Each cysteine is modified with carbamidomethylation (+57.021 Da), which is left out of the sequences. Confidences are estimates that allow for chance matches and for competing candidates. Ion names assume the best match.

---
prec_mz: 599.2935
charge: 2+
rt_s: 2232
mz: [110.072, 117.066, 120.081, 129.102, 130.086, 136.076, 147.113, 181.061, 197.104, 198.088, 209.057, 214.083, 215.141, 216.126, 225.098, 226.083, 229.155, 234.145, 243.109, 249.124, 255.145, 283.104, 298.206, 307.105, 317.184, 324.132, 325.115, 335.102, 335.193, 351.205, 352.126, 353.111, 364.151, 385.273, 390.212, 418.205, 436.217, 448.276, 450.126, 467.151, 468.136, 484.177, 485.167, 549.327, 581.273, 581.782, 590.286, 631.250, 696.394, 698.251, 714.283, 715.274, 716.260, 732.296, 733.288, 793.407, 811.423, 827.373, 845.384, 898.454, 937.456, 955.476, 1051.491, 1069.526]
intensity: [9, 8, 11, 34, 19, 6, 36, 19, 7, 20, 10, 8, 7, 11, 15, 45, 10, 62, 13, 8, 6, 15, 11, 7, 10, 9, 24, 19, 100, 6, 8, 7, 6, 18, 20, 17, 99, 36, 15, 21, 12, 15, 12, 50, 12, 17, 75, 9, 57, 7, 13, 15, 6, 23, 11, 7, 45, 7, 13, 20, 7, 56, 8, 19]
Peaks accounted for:
mz,ion
335.19,y3
590.29,parent-H2O++
234.15,y2
696.39,y6
955.48,y9
549.33,y5
226.08,b2-NH3
811.42,y7
448.28,y4
147.11,y1
129.10,y1-H2O
732.30,b7-H2O
898.45,y8
1069.53,y10
130.09,y1-NH3
225.10,b2-H2O
283.10,b3-NH3
484.18,b5-H2O
845.38,b8-H2O
243.11,b2
485.17,b5-NH3
733.29,b7-NH3
120.08,imm F
317.18,y3-H2O
631.25,b6-H2O
249.12,internal FT
793.41,y7-H2O
937.46,y9-H2O
215.14,internal TI
364.15,internal DFT
Peptide: QNGSDFTITSK (secure)
Modifications: none | Monoisotopic mass: 1196.5673 Da | Error: +4.3 ppm | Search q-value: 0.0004 | From protein: Fatty acid-binding protein 10-A, liver basic (fabp10a, Q9I8L5) | Taxon: Danio rerio | Neutral mass: 1196.572 Da | Peptide ends: one end was not made by the enzyme | Residues whose order the peaks leave open: none

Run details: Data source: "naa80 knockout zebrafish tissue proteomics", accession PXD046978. The sample comes from Danio rerio. The sample: material: gut; genotype: wild type. Protease used: trypsin. Spectra were recorded on Orbitrap Exploris 480 using HCD fragmentation.